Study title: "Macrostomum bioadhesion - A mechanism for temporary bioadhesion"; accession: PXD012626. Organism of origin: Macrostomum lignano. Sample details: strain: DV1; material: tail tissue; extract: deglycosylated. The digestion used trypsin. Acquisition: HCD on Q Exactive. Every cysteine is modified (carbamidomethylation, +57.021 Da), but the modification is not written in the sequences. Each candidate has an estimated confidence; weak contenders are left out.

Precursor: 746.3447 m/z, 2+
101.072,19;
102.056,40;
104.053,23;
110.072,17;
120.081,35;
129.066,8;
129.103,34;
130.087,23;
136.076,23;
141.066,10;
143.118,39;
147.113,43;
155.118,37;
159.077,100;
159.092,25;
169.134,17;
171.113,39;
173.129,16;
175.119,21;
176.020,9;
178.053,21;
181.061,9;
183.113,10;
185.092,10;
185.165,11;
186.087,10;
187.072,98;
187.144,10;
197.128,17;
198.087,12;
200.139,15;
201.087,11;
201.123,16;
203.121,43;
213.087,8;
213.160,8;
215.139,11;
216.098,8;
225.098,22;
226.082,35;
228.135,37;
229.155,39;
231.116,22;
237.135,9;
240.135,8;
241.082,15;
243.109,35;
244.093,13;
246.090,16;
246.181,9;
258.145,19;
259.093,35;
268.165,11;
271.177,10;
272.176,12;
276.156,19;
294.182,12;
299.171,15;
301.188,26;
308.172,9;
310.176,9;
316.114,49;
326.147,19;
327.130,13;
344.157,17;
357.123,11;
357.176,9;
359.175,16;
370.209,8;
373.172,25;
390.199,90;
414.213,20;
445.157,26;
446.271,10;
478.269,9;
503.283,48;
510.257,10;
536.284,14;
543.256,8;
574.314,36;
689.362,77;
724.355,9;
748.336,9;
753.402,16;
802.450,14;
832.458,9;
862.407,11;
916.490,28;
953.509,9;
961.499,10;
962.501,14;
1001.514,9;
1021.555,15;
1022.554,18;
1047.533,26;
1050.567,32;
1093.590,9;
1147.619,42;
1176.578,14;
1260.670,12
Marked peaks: {"y1": 147.113, "y2": 276.156, "y3": 390.199, "y4": 503.283, "y5": 689.362, "y6": 802.450, "y7": 916.490, "y8": 1047.533, "y9": 1176.578, "b2": 187.072, "b3": 316.114, "b4": 445.157, "y1-H2O": 129.103, "y1-NH3": 130.087, "y2-H2O": 258.145, "y3-NH3": 373.172, "a2": 159.077, "internal-INE": 357.176, "internal-MNI": 359.175, "internal-NIW": 414.213, "internal-WINE": 543.256, "imm E": 102.056, "imm M": 104.053, "imm W": 159.092}
Best match: DAEEMNIWINEK
Confidence: 99%
Lower-ranked matches: none in contention
Precursor error: +2.5 ppm | Share of listed intensity explained: 40% | Bonds covered: 10 of 11 | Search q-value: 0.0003 | Observed mass: 1490.675 Da | Residues the ladder does not order: D1-A2
Likely also present: QNTPPSLFQTMVK, charge 2, m/z 745.89; its peaks: b2 243.109, y2 246.181, b3 344.157, y4 478.269, y6 753.402, y8 953.509, y9 1050.567, y10 1147.619